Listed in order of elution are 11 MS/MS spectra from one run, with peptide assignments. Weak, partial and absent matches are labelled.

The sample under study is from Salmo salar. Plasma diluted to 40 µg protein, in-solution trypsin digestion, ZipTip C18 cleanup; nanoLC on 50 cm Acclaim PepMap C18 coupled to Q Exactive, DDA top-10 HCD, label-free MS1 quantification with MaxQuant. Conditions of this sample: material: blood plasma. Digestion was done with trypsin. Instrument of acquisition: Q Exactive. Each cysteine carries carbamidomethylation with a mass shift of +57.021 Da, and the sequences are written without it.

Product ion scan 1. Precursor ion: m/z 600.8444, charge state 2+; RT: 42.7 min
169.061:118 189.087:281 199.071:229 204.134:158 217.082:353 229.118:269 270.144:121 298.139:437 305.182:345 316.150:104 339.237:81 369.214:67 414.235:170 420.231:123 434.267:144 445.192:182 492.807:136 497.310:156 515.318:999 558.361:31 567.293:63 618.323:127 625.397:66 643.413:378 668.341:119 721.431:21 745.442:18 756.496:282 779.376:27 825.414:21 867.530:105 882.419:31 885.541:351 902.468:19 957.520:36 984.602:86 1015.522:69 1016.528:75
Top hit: DTVEIKPITGK
Conf.: 99%
Matched intensity: 81%
Taxon: Salmo salar
Observed mass: 1199.674 Da
Residues whose order the peaks leave open: D1-T2, P7-I8, G10-K11
Matched peaks:
a2 189.087
b2-H2O 199.071
y2 204.134
b2 217.082
internal VE 229.118
b3-H2O 298.139
y3 305.182
b3 316.150
internal IKP 339.237
internal PITG 369.214
y8-H2O++ 434.267
b4 445.192
y9++ 492.807
y5-H2O 497.310
y5 515.318
y6-H2O 625.397
y6 643.413
y7 756.496
y8-H2O 867.530
y8 885.541
y9 984.602

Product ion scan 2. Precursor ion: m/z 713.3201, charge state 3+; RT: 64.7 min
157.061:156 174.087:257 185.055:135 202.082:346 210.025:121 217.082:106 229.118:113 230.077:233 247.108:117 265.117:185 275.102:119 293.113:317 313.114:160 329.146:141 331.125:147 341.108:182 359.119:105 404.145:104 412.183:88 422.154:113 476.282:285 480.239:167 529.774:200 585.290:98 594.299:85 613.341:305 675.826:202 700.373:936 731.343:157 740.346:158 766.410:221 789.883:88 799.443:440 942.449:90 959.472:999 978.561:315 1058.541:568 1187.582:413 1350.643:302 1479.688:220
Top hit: NSENDVEYEVCVSHSLTR
Conf.: 99%
Matched intensity: 89%
Taxon: Salmo salar
Observed mass: 2136.938 Da
Residues whose order the peaks leave open: N1-S2, N4-D5, S15-R18
Matched peaks:
a2 174.087
b2-NH3 185.055
b2 202.082
internal SE 217.082
internal VE 229.118
internal ND 230.077
internal EY-CO 265.117
internal EY-H2O 275.102
internal EY 293.113
b3-H2O 313.114
internal NDV 329.146
b3 331.125
internal END-H2O 341.108
internal END 359.119
internal EYE-H2O 404.145
internal EYE 422.154
y4 476.282
y8++ 480.239
y9++ 529.774
y10-H2O++ 585.290
y10++ 594.299
y5 613.341
y11++ 675.826
y6 700.373
y12-H2O++ 731.343
y12++ 740.346
y13++ 789.883
y7 799.443
y8-NH3 942.449
y8 959.472
y9 1058.541
y10 1187.582
y11 1350.643
y12 1479.688

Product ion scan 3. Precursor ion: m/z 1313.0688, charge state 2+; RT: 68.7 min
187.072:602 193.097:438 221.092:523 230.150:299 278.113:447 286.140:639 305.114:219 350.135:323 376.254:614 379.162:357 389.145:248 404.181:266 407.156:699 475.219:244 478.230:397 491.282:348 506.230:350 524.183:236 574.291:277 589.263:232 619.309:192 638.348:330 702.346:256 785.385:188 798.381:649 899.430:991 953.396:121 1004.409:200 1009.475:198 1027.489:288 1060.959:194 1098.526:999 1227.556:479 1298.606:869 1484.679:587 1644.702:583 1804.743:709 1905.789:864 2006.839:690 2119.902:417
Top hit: GYGEVLTTCCGEAEAQTCFDTKK
Conf.: 99%
Matched intensity: 90%
Observed mass: 2624.123 Da
Residues whose order the peaks leave open: G1-Y2, G11-E12, T21-K23
Matched peaks:
internal GE 187.072
a2 193.097
b2 221.092
internal TK 230.150
b3 278.113
internal GEV 286.140
internal YGE 350.135
y3 376.254
a4 379.162
b4-H2O 389.145
b4 407.156
a5 478.230
y4 491.282
b5 506.230
internal TCFD 524.183
b6 619.309
y5 638.348
b7-H2O 702.346
y6 798.381
y7 899.430
y16++ 953.396
y8-H2O 1009.475
y8 1027.489
y9 1098.526
y10 1227.556
y11 1298.606
y13 1484.679
y14 1644.702
y15 1804.743
y16 1905.789
y17 2006.839
y18 2119.902

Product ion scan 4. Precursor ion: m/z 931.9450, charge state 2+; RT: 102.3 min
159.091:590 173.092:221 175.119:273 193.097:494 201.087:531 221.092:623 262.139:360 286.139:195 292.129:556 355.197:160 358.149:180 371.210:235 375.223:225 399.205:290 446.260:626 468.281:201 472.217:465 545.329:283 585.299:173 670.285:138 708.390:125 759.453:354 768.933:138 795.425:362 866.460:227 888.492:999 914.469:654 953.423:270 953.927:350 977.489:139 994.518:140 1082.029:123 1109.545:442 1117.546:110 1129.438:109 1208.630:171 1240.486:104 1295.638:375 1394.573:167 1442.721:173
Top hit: GYAEFSVDQASYVALDK
Conf.: 99%
Matched intensity: 48%
Taxon: Salmo salar
Observed mass: 1861.875 Da
Residues whose order the peaks leave open: G1-Y2, S6-V7, D16-K17
Matched peaks:
internal AE-CO 173.092
a2 193.097
internal AE 201.087
b2 221.092
y2 262.139
b3 292.129
y3 375.223
y4 446.260
y5 545.329
y6 708.390
y7 795.425
y8 866.460
y9-NH3 977.489
y9 994.518
y10 1109.545
y12 1295.638
y13 1442.721

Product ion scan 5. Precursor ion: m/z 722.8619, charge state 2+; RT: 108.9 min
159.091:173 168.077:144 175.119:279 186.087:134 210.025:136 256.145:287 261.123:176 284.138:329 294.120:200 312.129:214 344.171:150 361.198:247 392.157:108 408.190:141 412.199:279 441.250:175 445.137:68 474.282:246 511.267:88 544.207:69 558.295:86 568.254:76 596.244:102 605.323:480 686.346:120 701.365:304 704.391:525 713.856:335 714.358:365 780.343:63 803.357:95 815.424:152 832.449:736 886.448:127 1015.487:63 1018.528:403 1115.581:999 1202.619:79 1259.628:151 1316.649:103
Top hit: QGGSPWQVMIWR
Conf.: 50%
Alternative assignments: QGGSPWQVMLWR (50%)
Observed mass: 1443.709 Da
Matched peaks, taking the likeliest candidate:
immonium W 159.091
b2-H2O 168.077
y1 175.119
b2 186.087
internal PW-CO 256.145
internal PW 284.138
b4-H2O 312.129
y2-NH3 344.171
y2 361.198
internal PWQ 412.199
y3 474.282
internal PWQV 511.267
y8++ 558.295
b6-NH3 596.244
y4 605.323
y5 704.391
precursor-H2O++ 713.856
precursor-H2O++ isotope 714.358
y6-NH3 815.424
y6 832.449
y7 1018.528
y8 1115.581
y9 1202.619
y10 1259.628
y11 1316.649

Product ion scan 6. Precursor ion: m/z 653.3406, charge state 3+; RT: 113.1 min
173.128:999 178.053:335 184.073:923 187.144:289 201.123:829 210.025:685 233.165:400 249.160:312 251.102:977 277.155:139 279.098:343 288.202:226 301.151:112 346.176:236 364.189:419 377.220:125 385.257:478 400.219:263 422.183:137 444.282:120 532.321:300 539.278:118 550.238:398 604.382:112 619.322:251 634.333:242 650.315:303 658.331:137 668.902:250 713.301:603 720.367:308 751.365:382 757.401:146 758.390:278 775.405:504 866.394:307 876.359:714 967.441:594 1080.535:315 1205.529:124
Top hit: (pyro)-QVTNLQQGTATLTMAEIR
Conf.: 60%
Observed mass: 1957.000 Da
Matched peaks:
y2 288.202
y3-NH3 400.219
b5 539.278
y5 619.322
b6-NH3 650.315
y6 720.367
y14-NH3++ 758.390

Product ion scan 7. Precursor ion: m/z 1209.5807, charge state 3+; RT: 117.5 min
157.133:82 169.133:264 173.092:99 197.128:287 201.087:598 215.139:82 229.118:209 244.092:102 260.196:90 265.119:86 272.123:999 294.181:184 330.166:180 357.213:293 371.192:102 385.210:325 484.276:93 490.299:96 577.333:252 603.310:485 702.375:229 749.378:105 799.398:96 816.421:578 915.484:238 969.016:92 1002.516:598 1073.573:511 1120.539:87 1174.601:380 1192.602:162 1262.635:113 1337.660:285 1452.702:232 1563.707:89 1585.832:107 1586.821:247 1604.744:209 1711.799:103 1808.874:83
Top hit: AEAIVSESTSYTHDITIDLQDYTASVNVNNDLK
Conf.: 99%
Matched intensity: 79%
Taxon: Salmo salar
Observed mass: 3625.720 Da
Residues whose order the peaks leave open: A1-E2, S6-I15, T16-I17, D18-Q20, N29-D31, L32-K33
Matched peaks:
a2 173.092
internal IT-H2O 197.128
b2 201.087
internal IT 215.139
internal DI 229.118
internal QD 244.092
y2 260.196
internal YT 265.119
b3 272.123
internal DIT 330.166
y3-H2O 357.213
b4 385.210
b5 484.276
y5 603.310
y6 702.375
y7-NH3 799.398
y7 816.421
y8 915.484
y9 1002.516
y10 1073.573
y11 1174.601
y12 1337.660
y13 1452.702
y14-NH3 1563.707
b15 1604.744
y16 1808.874

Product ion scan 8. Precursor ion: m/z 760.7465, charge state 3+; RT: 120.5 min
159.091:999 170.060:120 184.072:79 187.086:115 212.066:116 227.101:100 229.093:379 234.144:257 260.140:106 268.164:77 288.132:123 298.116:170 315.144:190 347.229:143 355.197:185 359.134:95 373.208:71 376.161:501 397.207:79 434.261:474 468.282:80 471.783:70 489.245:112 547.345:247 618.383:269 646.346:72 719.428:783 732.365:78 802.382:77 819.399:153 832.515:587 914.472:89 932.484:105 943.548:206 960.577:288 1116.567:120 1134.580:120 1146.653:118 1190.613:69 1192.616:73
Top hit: NNFLKDSITTWQITAISLSK
Conf.: 99%
Matched intensity: 85%
Observed mass: 2279.218 Da
Residues whose order the peaks leave open: K5-D6, S19-K20
Matched peaks:
immonium W 159.091
b2-NH3 212.066
b2 229.093
y2 234.144
internal TW-CO 260.140
internal TW 288.132
internal WQ 315.144
y3 347.229
b3-NH3 359.134
internal TAIS 373.208
b3 376.161
y4 434.261
y9-H2O++ 471.783
b4 489.245
y5 547.345
y6 618.383
y7 719.428
b6 732.365
b7-NH3 802.382
b7 819.399
y8 832.515
b8-H2O 914.472
b8 932.484
y9-NH3 943.548
y9 960.577
b10-H2O 1116.567
b10 1134.580
y10 1146.653

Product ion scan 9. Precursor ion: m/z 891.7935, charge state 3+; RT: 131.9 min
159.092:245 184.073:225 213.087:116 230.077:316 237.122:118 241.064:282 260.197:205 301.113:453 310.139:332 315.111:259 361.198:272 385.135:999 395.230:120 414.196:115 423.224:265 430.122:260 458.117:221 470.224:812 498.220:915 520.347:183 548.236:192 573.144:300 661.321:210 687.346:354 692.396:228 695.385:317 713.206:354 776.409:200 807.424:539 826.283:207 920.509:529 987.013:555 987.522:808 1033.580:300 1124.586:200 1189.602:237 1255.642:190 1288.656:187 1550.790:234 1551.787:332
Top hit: DNALSSIPPDIPDTLHQLWLTGNR
Conf.: 90%
Matched intensity: 30%
Observed mass: 2672.359 Da
Residues whose order the peaks leave open: D1-N2, S5-I7, P8-I11, P12-L15, Q17-R24
Matched peaks:
immonium W 159.092
b2 230.077
b3 301.113
internal PPD 310.139
internal SIPP 395.230
b4 414.196
internal IPPD 423.224
y17++ 987.013
y8 987.522
y9 1124.586
y13 1550.790
y13 isotope 1551.787

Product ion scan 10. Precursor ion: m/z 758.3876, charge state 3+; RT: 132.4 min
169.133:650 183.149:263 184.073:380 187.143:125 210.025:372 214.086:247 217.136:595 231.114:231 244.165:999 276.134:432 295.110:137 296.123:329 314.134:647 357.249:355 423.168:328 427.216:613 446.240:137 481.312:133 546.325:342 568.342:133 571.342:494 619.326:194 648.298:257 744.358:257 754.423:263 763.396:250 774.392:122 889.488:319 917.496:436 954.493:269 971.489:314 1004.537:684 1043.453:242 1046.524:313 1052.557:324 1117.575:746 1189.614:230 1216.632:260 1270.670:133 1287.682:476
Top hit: FM(ox)QFSLDTGIISDNIAFLPK
Conf.: 90%
Matched intensity: 22%
Taxon: Salmo salar
Observed mass: 2272.141 Da
Residues whose order the peaks leave open: F1-M2, F4-G9, S12-F17, P19-K20
Matched peaks:
b2-CH4SO 231.114
y2 244.165
b2 295.110
y3 357.249
b3 423.168
internal NIAF 446.240
y9 1004.537
b9 1043.453

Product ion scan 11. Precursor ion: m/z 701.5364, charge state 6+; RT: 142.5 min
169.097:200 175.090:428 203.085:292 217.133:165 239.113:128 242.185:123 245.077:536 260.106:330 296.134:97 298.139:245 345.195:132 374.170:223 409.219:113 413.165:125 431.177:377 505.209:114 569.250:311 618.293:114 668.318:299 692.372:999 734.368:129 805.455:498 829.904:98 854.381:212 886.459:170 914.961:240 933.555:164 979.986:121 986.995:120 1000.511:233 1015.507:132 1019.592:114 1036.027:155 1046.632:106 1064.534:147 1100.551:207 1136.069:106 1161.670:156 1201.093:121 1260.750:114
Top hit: MAGLGLYGHYVRPHVGTYLDEAITSIKVYLDKVLPAED
Conf.: 60%
Observed mass: 4203.175 Da
Matched peaks:
a2 175.090
b2 203.085
y2-H2O 245.077
b3 260.106
internal PAE 298.139
y4-H2O 413.165
y4 431.177
b20+++ 734.368
y8 886.459
b18++ 986.995
b22++ 1201.093